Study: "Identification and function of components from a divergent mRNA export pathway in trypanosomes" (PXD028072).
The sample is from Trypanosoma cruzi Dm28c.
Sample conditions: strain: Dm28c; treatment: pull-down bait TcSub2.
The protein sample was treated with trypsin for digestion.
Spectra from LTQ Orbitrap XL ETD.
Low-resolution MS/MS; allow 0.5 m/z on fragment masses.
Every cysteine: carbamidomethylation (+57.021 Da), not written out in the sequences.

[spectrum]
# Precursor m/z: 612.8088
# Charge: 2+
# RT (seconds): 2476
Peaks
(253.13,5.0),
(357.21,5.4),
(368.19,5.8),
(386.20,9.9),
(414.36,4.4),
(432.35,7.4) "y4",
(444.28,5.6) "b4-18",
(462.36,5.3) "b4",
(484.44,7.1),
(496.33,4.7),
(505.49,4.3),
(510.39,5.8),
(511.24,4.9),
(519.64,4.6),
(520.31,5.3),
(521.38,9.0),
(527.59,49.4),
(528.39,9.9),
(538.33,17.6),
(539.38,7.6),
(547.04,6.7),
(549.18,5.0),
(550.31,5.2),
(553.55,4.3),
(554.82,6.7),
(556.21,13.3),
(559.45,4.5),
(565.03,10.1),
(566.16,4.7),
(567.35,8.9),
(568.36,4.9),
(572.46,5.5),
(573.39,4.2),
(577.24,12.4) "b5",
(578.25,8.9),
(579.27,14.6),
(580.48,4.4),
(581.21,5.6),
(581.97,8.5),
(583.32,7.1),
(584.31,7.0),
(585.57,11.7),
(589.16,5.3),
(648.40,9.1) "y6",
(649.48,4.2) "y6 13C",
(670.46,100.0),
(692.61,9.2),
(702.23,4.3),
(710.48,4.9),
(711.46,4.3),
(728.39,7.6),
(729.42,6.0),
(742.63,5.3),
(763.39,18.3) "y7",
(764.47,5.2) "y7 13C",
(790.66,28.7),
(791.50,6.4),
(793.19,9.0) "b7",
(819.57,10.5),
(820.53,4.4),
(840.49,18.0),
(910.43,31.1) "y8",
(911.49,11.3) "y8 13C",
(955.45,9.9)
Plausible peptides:
- GT(+27.99)KFDTDLTAK (75%)
- (+27.99)-GTKFDTDLTAK (15%)
Organism: Trypanosoma cruzi